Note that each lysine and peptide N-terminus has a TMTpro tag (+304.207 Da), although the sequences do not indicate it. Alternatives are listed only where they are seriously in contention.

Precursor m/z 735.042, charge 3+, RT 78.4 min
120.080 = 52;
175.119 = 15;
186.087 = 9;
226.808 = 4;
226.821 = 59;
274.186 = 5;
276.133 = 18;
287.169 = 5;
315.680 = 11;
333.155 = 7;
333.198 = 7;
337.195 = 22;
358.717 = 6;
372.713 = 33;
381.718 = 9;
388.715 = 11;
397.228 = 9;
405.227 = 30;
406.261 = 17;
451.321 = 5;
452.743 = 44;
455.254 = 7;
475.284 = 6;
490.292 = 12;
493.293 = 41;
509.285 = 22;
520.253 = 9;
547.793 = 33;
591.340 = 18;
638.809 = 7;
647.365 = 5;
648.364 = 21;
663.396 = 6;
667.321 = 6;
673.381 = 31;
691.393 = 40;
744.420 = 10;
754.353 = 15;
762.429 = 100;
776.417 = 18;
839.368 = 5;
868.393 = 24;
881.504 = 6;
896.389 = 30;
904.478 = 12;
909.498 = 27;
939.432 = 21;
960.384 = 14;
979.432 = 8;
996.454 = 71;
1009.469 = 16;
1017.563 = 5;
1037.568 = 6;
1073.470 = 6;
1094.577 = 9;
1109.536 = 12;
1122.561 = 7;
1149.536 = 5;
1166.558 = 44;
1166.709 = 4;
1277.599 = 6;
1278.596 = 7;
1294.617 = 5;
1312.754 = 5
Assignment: TSPTAFQGLGANSFDMVR - 0.99
Chemical formula: C90[13C]7H152N24[15N]2O30S
Theoretical neutral mass: 2202.1064 Da
Cleavages seen: 16 of 17
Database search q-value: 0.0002
Protein match: 3-deoxy-7-phosphoheptalonate synthase/chorismate mutase (aroAG, Q6MHQ5)
Measured neutral mass: 2202.104 Da
Residues the ladder does not order: P3-T4
Annotated peaks: {"imm F": 120.080, "y1": 175.119, "int QG": 186.087, "y2": 274.186, "int FQ": 276.133, "int FQG": 333.155, "y3": 405.227, "b1": 406.261, "b2-18": 475.284, "b2": 493.293, "y4": 520.253, "y12-18^2": 638.809, "a4": 663.396, "y5": 667.321, "b4-18": 673.381, "b4": 691.393, "b5-18": 744.420, "y6": 754.353, "b5": 762.429, "y7": 868.393, "a6": 881.504, "b6": 909.498, "y8": 939.432, "y9-17": 979.432, "y9": 996.454, "b8": 1094.577, "y10": 1109.536, "y11-17": 1149.536, "y11": 1166.558, "y12-17": 1277.599, "y12-17+i": 1278.596, "y12": 1294.617}

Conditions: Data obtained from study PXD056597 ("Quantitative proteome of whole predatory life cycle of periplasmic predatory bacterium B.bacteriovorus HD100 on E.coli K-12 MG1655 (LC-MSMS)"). Derived from Bdellovibrio bacteriovorus HD100. Sample conditions: strain: HD100 and K-12 MG1655; material: cell pellet; genotype: wild type; medium: Ca/HEPES buffer. The peptides result from digestion with trypsin. Data acquired on Orbitrap Fusion Lumos.